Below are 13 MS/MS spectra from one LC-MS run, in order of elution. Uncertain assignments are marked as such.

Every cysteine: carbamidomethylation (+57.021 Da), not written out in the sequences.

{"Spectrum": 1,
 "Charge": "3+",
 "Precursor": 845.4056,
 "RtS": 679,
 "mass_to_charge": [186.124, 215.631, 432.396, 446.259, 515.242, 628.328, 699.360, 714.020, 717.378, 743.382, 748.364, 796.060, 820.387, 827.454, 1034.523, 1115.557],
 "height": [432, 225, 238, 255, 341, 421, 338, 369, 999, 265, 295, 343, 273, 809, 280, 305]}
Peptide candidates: no reliable match

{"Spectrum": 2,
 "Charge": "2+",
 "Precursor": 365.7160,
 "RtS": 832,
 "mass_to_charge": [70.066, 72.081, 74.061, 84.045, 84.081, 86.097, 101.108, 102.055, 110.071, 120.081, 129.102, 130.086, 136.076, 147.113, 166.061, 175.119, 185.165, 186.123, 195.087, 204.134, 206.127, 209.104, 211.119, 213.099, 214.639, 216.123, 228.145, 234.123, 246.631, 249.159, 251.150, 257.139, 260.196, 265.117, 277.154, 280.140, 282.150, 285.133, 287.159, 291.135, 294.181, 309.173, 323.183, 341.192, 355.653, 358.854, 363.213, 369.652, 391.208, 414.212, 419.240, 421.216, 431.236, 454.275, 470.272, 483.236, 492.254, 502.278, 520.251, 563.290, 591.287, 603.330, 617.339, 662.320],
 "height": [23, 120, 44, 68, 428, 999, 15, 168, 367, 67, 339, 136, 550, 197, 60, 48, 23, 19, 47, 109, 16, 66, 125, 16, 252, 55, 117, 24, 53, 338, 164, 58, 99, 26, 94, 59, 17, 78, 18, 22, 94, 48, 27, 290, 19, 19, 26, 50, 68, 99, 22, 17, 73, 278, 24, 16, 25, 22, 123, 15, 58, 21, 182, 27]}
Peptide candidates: unidentified

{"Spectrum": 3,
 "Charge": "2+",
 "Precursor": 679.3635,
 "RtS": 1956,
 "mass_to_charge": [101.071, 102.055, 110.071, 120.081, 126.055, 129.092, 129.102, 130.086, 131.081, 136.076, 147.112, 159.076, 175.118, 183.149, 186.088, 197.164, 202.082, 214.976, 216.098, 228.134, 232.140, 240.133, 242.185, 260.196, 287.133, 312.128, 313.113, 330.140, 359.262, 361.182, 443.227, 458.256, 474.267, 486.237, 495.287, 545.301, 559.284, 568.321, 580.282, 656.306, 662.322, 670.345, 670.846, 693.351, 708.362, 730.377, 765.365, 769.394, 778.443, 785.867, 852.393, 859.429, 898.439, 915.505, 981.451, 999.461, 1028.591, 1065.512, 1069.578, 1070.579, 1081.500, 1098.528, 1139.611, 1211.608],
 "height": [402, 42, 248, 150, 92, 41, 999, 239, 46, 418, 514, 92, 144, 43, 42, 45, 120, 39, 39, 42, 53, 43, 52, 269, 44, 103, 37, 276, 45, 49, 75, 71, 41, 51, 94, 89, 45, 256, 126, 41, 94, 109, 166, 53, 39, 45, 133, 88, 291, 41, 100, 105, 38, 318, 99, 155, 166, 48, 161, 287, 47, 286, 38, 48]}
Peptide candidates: no peptide assigned

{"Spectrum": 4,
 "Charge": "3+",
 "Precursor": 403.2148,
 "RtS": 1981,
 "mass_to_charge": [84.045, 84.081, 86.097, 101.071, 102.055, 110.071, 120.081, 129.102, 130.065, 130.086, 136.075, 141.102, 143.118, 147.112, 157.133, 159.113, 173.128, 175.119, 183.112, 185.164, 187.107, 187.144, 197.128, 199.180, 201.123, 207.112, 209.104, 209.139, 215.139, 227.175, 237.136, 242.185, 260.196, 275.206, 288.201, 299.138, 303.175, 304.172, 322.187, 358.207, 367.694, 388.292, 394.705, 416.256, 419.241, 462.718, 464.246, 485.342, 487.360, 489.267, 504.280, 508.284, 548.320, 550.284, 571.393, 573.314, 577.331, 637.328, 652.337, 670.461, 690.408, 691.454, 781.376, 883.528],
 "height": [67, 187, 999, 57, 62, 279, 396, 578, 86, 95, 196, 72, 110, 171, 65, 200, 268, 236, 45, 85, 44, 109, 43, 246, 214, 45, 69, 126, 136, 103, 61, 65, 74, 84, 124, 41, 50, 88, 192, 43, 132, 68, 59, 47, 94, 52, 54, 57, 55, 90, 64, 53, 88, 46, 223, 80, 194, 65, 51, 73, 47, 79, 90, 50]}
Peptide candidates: no peptide assigned
A peptide near this m/z would explain some peaks: HALPPGFVLKK/3 at m/z 402.92, with y1 147.112, b2 209.104, y2 275.206, b3 322.187, y3 388.292, b4 419.241, y4 487.360, b6 573.314, y6 691.454

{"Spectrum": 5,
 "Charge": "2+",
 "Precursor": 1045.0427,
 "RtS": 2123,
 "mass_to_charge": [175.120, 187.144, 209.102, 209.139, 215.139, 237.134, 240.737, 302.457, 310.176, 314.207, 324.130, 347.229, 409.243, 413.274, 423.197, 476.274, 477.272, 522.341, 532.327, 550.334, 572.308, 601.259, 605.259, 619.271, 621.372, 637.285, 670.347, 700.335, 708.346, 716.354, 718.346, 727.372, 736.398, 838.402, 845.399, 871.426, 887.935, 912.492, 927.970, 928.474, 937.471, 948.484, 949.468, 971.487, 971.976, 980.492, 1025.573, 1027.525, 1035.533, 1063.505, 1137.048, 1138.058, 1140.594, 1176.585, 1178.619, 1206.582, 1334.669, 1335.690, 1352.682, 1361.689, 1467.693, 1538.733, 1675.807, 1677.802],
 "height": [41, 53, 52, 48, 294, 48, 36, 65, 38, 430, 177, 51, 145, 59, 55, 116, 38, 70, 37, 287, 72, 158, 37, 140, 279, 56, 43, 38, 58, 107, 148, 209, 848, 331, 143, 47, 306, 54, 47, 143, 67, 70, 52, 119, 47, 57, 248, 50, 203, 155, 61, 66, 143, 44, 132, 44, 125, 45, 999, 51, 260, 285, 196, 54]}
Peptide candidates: unidentified

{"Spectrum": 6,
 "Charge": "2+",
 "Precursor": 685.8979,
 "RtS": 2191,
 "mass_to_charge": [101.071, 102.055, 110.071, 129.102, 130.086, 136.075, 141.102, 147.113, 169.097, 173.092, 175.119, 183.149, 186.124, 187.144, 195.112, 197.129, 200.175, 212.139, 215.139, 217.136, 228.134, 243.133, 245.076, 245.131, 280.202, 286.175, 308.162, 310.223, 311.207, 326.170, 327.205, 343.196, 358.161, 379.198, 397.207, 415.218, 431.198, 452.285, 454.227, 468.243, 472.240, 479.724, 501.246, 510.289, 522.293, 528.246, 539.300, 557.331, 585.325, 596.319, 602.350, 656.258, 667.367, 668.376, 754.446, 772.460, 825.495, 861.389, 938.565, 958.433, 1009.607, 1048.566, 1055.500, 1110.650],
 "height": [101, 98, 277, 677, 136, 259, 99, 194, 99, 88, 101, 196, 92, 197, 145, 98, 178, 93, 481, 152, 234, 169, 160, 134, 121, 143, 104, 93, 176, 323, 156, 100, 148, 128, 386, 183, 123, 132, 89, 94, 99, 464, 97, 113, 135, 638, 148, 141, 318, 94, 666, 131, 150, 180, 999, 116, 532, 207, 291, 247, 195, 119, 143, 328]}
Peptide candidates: unidentified

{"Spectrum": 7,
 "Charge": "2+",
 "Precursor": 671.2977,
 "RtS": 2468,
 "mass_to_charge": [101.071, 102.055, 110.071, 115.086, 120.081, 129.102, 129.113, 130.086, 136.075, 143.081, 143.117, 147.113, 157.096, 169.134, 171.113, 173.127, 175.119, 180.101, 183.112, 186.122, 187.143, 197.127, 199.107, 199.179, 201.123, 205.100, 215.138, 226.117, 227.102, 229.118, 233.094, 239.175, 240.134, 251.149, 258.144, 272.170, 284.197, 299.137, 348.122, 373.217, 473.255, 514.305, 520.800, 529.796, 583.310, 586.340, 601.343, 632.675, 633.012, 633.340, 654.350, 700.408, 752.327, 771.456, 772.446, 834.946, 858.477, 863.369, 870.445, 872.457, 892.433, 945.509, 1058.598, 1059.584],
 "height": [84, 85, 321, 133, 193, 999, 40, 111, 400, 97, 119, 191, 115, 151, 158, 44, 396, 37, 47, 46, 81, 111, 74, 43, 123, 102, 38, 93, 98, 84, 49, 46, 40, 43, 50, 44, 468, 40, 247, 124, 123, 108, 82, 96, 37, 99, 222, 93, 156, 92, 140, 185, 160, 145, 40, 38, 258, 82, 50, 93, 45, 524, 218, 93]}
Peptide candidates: unidentified
A peptide near this m/z would explain some peaks: GLLLSSAVSPNKR/2 at m/z 671.40, with b2 171.113, y1 175.119, b3 284.197, y5 601.343, y6 700.408, y8 858.477, y9 945.509, y10 1058.598

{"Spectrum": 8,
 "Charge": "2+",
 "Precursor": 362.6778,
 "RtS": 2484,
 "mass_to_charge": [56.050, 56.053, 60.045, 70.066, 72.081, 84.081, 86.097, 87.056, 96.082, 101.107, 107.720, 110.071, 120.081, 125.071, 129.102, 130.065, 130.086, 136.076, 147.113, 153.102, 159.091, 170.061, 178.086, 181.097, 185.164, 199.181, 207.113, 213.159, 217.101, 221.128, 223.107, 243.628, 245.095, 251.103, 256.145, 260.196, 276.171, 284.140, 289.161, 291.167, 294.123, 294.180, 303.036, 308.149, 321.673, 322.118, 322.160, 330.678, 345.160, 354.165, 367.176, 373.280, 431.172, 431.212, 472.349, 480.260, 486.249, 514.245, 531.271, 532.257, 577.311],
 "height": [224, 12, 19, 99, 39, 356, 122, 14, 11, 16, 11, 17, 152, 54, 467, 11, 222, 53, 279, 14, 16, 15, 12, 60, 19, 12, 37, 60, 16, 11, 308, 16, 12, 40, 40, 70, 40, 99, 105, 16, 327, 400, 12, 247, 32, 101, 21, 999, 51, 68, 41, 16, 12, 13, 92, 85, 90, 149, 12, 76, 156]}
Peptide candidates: no reliable match

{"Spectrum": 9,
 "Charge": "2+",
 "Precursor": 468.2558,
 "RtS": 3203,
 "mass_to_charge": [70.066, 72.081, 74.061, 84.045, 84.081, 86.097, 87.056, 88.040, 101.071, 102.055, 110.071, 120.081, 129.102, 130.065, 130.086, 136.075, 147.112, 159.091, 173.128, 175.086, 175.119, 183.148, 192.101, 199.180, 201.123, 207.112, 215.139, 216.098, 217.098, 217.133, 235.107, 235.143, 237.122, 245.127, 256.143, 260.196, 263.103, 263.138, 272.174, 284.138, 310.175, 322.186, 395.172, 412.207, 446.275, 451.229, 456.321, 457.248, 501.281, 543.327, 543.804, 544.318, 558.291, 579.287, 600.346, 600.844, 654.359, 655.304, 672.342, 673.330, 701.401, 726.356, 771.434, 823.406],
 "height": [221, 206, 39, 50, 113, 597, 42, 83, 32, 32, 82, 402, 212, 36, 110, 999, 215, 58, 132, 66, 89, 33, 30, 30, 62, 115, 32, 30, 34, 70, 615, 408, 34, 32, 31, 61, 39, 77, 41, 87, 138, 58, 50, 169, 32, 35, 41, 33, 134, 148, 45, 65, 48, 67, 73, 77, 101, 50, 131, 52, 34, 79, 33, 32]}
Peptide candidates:
1) YVEPWIK picked at isotope +1 | good, 90%
Calculated monoisotopic mass: 933.4960 Da
Fragment annotation:
| m/z | ion |
|---|---|
| 136.075 | imm. Y |
| 86.097 | imm. L/I |
| 235.143 | a2 |
| 70.066 | imm. P |
| 147.112 | y1 |
| 129.102 | y1-H2O |
| 72.081 | imm. V |
| 543.327 | y4 |
| 84.081 | imm. K-NH3 |
| 130.086 | y1-NH3 |
| 654.359 | y5-H2O |
| 284.138 | int PW |
| 263.138 | b2 |
| 260.196 | y2 |
| 159.091 | imm. W |
| 84.045 | imm. E-H2O |
| 771.434 | y6 |
| 102.055 | imm. E |
| 245.127 | b2-H2O |
| 446.275 | y3 |
| 256.143 | int PW-CO |

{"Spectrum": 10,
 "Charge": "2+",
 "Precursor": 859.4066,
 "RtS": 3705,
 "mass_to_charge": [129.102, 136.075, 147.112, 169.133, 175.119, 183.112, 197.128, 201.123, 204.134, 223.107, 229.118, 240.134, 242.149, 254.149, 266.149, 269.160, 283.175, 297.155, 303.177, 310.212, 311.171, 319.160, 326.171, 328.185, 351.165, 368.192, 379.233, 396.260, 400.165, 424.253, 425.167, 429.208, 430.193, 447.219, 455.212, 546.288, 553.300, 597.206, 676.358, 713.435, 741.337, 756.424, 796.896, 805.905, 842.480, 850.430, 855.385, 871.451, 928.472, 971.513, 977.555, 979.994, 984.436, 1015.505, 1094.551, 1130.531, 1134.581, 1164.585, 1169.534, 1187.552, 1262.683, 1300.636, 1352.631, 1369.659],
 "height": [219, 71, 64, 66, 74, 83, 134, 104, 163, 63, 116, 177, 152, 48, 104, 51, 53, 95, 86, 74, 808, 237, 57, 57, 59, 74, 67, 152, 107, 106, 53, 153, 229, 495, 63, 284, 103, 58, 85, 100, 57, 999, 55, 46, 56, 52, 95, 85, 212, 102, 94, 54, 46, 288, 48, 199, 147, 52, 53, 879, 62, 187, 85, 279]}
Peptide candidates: no confident match

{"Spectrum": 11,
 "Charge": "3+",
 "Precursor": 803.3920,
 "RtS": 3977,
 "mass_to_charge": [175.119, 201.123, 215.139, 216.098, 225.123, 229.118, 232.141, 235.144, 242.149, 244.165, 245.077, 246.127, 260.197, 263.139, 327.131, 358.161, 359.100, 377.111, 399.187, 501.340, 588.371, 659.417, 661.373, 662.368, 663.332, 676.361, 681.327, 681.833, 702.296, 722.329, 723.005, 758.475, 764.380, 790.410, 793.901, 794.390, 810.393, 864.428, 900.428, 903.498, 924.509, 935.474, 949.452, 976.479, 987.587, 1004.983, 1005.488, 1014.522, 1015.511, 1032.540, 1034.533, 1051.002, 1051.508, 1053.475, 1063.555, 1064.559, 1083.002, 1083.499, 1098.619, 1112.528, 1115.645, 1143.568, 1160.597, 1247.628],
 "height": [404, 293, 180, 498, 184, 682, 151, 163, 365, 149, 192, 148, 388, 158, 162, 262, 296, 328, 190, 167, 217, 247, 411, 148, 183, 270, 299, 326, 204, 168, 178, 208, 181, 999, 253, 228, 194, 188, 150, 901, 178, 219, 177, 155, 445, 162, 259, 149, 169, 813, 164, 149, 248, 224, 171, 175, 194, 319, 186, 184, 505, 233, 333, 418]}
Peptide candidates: no reliable match
A peptide near this m/z would explain some peaks: LDESQEIECQILK/2 at m/z 802.89, with b2 229.118, y2 260.197, b3 358.161, y4 501.340, y5 661.373, b6 702.296, y6 790.410, y7 903.498, y8 1032.540, y9 1160.597, y10 1247.628

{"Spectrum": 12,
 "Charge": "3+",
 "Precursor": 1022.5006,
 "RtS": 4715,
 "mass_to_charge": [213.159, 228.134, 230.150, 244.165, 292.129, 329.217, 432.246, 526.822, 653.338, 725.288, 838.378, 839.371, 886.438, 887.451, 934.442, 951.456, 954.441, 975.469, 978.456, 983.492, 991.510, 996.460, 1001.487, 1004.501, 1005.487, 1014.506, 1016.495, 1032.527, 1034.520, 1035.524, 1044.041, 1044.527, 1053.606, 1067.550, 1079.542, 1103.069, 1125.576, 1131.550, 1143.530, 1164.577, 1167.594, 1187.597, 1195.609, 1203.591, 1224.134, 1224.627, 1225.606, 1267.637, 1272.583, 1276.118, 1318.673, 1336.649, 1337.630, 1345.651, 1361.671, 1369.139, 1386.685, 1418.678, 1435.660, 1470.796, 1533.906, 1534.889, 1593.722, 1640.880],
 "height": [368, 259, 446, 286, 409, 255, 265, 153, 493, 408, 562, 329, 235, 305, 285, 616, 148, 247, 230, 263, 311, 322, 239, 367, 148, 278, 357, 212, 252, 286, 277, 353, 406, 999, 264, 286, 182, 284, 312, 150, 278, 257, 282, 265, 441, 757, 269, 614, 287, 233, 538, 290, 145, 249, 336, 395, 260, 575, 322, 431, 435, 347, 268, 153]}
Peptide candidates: no confident match

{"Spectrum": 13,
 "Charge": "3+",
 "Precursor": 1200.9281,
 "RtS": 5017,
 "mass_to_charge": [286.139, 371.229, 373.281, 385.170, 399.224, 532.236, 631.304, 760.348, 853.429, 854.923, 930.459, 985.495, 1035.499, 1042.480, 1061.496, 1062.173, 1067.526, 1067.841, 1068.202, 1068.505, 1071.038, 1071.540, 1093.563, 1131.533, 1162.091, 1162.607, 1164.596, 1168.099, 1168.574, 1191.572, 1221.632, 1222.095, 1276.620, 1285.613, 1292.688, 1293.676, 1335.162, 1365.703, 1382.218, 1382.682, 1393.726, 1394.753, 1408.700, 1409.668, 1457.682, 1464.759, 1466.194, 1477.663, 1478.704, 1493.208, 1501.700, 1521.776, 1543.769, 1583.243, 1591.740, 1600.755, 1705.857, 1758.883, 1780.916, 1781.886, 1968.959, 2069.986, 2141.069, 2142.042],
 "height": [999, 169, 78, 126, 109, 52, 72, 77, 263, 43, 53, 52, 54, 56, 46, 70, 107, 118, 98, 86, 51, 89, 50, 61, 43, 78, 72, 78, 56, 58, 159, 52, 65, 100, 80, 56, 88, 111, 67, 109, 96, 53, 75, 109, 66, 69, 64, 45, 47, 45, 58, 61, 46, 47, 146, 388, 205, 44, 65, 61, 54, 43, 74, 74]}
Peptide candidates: not identified

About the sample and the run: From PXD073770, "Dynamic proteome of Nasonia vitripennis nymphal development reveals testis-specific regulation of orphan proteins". The sample derives from Nasonia vitripennis. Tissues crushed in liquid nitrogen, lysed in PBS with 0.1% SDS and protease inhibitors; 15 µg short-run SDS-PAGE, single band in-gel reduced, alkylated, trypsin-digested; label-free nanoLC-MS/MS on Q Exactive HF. The sample was digested using trypsin. Analysis was carried out on Q Exactive HF.